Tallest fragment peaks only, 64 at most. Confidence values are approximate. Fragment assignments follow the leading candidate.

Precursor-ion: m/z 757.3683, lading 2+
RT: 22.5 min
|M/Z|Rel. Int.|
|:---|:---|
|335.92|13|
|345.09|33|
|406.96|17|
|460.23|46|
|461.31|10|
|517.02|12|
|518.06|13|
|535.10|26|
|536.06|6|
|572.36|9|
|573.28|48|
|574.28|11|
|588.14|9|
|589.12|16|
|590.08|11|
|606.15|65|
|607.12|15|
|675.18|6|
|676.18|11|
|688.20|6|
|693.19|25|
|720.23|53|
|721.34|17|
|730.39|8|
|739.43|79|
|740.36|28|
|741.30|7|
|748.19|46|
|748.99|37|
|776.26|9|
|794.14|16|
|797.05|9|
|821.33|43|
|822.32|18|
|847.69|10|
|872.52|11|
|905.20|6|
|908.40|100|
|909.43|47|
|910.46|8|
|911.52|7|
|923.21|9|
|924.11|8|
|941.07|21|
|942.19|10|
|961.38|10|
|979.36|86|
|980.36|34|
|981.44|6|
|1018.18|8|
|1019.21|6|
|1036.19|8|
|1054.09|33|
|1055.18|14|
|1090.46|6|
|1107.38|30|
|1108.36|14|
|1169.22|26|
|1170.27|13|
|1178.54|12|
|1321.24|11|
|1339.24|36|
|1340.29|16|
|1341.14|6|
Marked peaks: 345.09 y3+, 460.23 y4+, 573.28 y5+, 720.23 y6+, 821.33 y7+, 908.40 y8+, 979.36 y9+, 1107.38 y10+, 1178.54 y11+, 335.92 b3+, 406.96 b4+, 535.10 b5+, 606.15 b6+, 693.19 b7+, 794.14 b8+, 941.07 b9+, 1169.22 b11+, 1339.24 b13+, 961.38 y9-H2O+, 1090.46 y10-NH3+, 517.02 b5-H2O+, 518.06 b5-NH3+, 588.14 b6-H2O+, 589.12 b6-NH3+, 675.18 b7-H2O+, 676.18 b7-NH3+, 776.26 b8-H2O+, 923.21 b9-H2O+, 1036.19 b10-H2O+, 748.19 p-H2O++, 461.31 y4+ isotope, 536.06 b5+ isotope, 574.28 y5+ isotope, 607.12 b6+ isotope, 721.34 y6+ isotope, 822.32 y7+ isotope, 909.43 y8+ isotope, 942.19 b9+ isotope, 980.36 y9+ isotope, 1108.36 y10+ isotope, 1170.27 b11+ isotope, 1340.29 b13+ isotope
Likeliest peptide: GYDAQASTFLDGLR
Confidence in the match: 99%
Modified residues: none
Precursor error: +0.8 ppm
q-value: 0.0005

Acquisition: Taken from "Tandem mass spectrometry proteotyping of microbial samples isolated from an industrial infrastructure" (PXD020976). Proteins were cut into peptides with trypsin. MS/MS acquired on LTQ Orbitrap. MS2 resolution: low (0.5 m/z tolerance).